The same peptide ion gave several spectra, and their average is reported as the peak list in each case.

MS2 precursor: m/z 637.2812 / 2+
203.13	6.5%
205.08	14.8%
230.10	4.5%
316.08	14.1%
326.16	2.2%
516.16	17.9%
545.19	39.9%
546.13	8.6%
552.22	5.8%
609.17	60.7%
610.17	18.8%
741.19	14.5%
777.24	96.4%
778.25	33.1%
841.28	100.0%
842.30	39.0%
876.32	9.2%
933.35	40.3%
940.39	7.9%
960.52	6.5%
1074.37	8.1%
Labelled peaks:
552.22	y(4)
609.17	y(5)
841.28	y(7)
940.39	y(8)
316.08	b(3)-H2O
516.16	b(5)-H2O
610.17	y(5) M+1
842.30	y(7) M+1
Sequence: EFGVTMGEM[+15.9949]TR - 0.90
PTMs: oxidation on M9
Calculated mass: 1272.5479 Da
Explained intensity: 48%

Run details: The sample is from Zea mays. Frag. method: HCD. Low-resolution MS/MS; allow 0.5 m/z on fragment masses.